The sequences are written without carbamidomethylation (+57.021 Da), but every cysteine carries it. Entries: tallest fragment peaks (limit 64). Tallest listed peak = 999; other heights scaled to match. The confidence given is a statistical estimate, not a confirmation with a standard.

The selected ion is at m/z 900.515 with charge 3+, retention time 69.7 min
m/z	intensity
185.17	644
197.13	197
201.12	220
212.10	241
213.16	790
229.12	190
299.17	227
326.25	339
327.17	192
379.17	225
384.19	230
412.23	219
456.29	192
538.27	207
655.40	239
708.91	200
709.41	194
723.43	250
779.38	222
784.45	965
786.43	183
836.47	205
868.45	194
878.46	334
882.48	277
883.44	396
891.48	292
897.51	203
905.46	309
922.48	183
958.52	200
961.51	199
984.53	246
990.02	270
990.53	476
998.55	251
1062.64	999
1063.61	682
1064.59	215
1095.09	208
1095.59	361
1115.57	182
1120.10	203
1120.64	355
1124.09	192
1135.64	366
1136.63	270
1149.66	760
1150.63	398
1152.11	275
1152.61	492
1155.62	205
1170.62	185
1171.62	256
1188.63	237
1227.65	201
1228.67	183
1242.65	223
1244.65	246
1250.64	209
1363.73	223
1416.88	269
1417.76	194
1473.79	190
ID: LVLAGGPLGLM(+15.99)QAVLDHTIPYLHVR
Est. probability: 0.90
Mods: oxidation on M11 | Cleavages seen: 11 of 24 | Taxon: Homo sapiens
Annotated peaks: y6 = 784.45 | b2 = 213.16 | a2 = 185.17 | y21^2+i = 1152.61 | y17^2+i = 990.53 | y9 = 1135.64 | y19^2+i = 1095.59 | b3 = 326.25 | y21^2 = 1152.11 | y17^2 = 990.02 | b22-17^2 = 1136.63 | b20-17^2 = 998.55 | y11 = 1363.73 | y10 = 1250.64 | y19^2 = 1095.09 | y7 = 897.51 | b19^2 = 958.52 | y16^2 = 961.51

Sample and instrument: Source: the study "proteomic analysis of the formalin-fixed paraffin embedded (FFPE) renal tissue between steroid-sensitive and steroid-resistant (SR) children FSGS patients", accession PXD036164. Species of origin: Homo sapiens. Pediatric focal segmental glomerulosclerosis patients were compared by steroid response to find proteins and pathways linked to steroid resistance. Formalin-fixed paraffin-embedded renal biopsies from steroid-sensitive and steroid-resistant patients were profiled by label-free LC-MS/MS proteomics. Sample conditions: material: kidney biopsy, formalin-fixed paraffin-embedded; clinical group: focal segmental glomerulosclerosis (children). Digestion was done with trypsin. Acquisition details: instrument Q Exactive HF, fragmentation HCD.